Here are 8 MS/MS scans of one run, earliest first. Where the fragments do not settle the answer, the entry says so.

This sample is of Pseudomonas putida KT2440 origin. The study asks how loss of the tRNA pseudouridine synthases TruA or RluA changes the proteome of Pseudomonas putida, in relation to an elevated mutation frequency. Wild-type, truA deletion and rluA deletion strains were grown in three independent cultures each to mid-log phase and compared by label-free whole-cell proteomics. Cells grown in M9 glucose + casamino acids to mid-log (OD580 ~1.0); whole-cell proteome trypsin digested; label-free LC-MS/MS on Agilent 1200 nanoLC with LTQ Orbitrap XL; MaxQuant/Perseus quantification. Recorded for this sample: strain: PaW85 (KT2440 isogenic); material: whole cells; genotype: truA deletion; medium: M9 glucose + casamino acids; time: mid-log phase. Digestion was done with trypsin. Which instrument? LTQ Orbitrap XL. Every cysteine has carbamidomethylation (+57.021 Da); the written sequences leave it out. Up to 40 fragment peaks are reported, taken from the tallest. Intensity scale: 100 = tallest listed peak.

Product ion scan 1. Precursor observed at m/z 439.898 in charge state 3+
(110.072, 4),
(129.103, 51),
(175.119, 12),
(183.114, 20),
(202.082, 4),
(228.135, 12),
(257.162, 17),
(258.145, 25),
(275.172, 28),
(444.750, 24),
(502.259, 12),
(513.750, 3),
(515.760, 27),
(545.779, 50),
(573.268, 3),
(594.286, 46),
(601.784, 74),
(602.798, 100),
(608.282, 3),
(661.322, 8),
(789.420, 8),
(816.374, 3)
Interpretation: LNSDVKDRDQK [very strong, 99%]
Fragment annotation:
602.798: y10++
129.103: y1-H2O
545.779: y9++
594.286: y10-NH3++
275.172: y2
258.145: y2-NH3
444.750: y7++
257.162: y2-H2O
228.135: b2
502.259: y8++
789.420: y6
661.322: y5
202.082: int(NS)
513.750: b9-NH3++

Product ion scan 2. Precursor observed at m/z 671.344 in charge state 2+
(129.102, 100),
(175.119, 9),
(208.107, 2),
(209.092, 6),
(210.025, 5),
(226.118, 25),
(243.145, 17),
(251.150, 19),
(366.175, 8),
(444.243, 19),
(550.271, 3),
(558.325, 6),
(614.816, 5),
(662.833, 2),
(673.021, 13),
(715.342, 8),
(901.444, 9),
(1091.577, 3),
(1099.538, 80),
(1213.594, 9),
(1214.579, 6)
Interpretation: KNPTSVTFYER [very strong, 99%]
Fragment annotation:
1099.538: y9
226.118: b2-NH3
243.145: b2
1213.594: y10
901.444: y7
175.119: y1
715.342: y5
550.271: y9++
662.833: p-NH3++

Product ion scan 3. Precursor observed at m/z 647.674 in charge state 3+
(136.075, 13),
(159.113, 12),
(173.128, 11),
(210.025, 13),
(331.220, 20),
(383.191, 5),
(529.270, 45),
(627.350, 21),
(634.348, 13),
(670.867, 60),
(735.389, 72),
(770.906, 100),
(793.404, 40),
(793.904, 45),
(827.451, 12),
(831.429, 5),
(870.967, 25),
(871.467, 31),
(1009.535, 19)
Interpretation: EASLAESPQVQLEIDRR [strong, 90%]
Fragment annotation:
770.906: y13++
735.389: y12++
670.867: y11++
871.467: y15++ M+1
870.967: y15++
627.350: y10++
331.220: y2
827.451: y14++
383.191: b4-H2O

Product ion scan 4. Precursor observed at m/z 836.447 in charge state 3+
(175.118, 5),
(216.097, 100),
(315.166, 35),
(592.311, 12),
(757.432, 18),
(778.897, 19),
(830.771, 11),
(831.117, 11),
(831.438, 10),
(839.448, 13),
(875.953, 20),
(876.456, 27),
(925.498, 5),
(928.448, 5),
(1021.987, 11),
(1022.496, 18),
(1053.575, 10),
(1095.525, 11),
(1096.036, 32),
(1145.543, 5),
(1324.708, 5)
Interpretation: AREATEAAIRNPLLEDVNLQGAR [weak, 60%]
Fragment annotation:
876.456: b16++ M+1
875.953: b16++
757.432: y7
592.311: b11++
830.771: p-NH3+++
925.498: b17++
175.118: y1
1324.708: y12

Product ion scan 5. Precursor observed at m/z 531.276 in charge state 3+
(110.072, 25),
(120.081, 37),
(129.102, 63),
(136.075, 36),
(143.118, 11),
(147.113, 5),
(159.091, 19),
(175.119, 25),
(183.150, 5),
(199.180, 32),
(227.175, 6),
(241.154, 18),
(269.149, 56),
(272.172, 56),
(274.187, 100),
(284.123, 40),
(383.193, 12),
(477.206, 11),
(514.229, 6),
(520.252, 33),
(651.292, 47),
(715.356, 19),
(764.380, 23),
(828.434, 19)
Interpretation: ECLRGVILMMDVR [very strong, 99%]
Fragment annotation:
274.187: y2
651.292: y5
520.252: y4
175.119: y1
764.380: y6
828.434: b7
715.356: b6

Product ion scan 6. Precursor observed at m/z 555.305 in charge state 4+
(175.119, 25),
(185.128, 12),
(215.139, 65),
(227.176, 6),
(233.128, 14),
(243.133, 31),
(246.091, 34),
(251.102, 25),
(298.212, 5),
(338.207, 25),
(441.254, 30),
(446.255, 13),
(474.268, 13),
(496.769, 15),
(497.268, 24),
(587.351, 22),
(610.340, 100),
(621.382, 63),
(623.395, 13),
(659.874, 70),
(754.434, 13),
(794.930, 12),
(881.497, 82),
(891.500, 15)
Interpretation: MNVATLGNVVSQLHMHVIVR [strong, 90%]
Fragment annotation:
610.340: y10++
659.874: y11++
215.139: int(TL)
246.091: b2
175.119: y1
891.500: y7
754.434: y6
446.255: y7++
623.395: y5
794.930: y14++

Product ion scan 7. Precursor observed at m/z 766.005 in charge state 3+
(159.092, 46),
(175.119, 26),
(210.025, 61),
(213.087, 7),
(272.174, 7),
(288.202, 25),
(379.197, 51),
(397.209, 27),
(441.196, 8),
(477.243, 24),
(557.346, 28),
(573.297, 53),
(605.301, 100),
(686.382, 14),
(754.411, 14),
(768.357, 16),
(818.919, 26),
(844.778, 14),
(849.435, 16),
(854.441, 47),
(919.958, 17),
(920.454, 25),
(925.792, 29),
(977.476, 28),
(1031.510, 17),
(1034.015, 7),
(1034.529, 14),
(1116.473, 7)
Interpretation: (pyro)-QLATYNPDFFSCTYGAGGSTR [strong, 90%]
Fragment annotation:
605.301: y7
379.197: b4-H2O
397.209: b4
175.119: y1
477.243: y5
768.357: y8
1116.473: y11

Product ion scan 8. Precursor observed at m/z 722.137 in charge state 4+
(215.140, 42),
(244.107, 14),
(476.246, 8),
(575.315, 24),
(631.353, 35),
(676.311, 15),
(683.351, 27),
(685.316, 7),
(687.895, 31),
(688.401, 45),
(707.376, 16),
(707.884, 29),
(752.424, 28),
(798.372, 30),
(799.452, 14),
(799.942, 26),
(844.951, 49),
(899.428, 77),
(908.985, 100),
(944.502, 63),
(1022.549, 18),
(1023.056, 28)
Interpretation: GWGESVIIGVAGAGQEISTRPFQLVTGR [strong, 90%]
Fragment annotation:
908.985: y17++
944.502: y18++
844.951: y15++
688.401: y12++ M+1
631.353: y11++
687.895: y12++
707.884: y27++++
1023.056: y20++ M+1
1022.549: y20++
244.107: b2